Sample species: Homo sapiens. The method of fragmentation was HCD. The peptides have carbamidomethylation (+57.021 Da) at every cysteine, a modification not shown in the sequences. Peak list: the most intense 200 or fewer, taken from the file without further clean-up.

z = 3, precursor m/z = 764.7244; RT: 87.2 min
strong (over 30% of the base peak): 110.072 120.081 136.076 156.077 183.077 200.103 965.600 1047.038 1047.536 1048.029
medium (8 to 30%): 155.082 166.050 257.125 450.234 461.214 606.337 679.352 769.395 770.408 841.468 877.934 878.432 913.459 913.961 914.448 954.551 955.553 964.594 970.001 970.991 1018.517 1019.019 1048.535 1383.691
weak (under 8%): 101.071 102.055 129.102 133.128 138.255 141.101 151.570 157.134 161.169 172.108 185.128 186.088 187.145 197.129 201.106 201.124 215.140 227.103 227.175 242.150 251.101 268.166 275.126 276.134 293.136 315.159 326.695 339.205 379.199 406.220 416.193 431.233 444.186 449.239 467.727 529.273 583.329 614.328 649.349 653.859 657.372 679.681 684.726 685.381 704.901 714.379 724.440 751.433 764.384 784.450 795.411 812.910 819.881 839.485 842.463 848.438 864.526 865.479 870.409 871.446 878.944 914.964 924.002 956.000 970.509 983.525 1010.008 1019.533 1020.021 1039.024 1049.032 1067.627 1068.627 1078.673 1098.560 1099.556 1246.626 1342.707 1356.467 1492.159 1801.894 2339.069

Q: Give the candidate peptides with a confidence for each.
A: AQGPLAMLQHFDTIYSILHH (prob. 99%)

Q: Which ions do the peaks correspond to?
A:
* 101.071 = imm Q
* 110.072 = imm H
* 120.081 = imm F
* 136.076 = imm Y
* 155.082 = internal GP
* 156.077 = y1
* 157.134 = internal LA-CO
* 172.108 = a2
* 183.077 = b2-NH3
* 185.128 = internal LA
* 186.088 = internal QG
* 187.145 = internal TI-CO
* 197.129 = internal TI-H2O
* 200.103 = b2
* 201.106 = b2 isotope
* 201.124 = internal SI
* 215.140 = internal TI
* 227.175 = internal IL
* 242.150 = internal LQ
* 251.101 = internal YS
* 257.125 = b3
* 268.166 = internal GPL
* 275.126 = y2-H2O
* 293.136 = y2
* 339.205 = internal GPLA
* 406.220 = y3
* 450.234 = b5-NH3
* 606.337 = y5
* 679.352 = y17+++
* 679.681 = y17+++ isotope
* 769.395 = y6
* 877.934 = y14++
* 878.432 = y14++ isotope
* 913.459 = y15++
* 913.961 = y15++ isotope
* 970.001 = y16++
* 970.509 = y16++ isotope
* 983.525 = y8
* 1010.008 = y17-NH3++
* 1018.517 = y17++
* 1019.019 = y17++ isotope
* 1047.038 = y18++
* 1047.536 = b10
* 1048.535 = b10 isotope
* 1098.560 = y9
* 1099.556 = y9 isotope